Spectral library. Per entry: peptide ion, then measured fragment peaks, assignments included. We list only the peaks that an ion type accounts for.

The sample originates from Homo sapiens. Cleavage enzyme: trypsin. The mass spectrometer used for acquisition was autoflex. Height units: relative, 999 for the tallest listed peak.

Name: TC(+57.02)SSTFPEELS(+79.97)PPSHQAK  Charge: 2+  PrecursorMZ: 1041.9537
349.12  238 = b3
418.14  77 = b4-H2O
469.23  53 = internal PEEL
483.27  65 = y4
519.18  198 = b5-H2O
570.30  77 = y5
651.33  83 = y12-H3PO4++
656.27  227 = a6
666.26  279 = b6-H2O
667.36  73 = y6
684.27  66 = b6
700.32  174 = y12++
746.39  101 = y7-H2O
764.40  999 = y7
833.42  110 = y8-H3PO4
902.89  64 = y16-NH3++
911.41  95 = y16++
931.40  202 = y8
992.95  266 = prec-H3PO4++
1032.94  97 = prec-H2O++
1301.65  226 = y12-H3PO4
1399.62  288 = y12
Chance of being right: 99%

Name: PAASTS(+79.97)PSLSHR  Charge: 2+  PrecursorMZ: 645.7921
240.13  165 = b3
312.18  113 = y2
327.17  189 = b4
399.21  191 = y3
428.22  60 = b5
497.24  95 = b6-H3PO4
512.77  61 = y10-H3PO4++
526.24  64 = y9++
561.75  180 = y10++
581.31  55 = y5-H2O
595.21  205 = b6
596.81  902 = prec-H3PO4++
597.27  147 = y11++
636.79  423 = prec-H2O++
679.34  123 = y6-NH3
696.38  999 = y6
765.40  114 = y7-H3PO4
863.39  72 = y7
866.45  105 = y8-H3PO4
881.43  59 = b10-H3PO4
964.42  195 = y8
1024.52  144 = y10-H3PO4
1051.46  135 = y9
1122.50  110 = y10
Chance of being right: 99%

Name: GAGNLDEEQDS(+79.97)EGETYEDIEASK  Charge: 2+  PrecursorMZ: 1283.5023
282.12  298 = b4-H2O
305.18  429 = y3
413.22  399 = b5
434.22  626 = y4
510.22  313 = b6-H2O
511.21  465 = b6-NH3
547.30  929 = y5
640.25  746 = b7-NH3
657.29  292 = b7
662.33  768 = y6
768.32  317 = b8-H2O
769.29  472 = y13++
791.38  999 = y7
954.43  922 = y8
1028.42  390 = y18-H3PO4++
1055.50  834 = y9
1184.52  341 = y10
1219.47  283 = y21++
1370.58  399 = y12
Chance of being right: 99%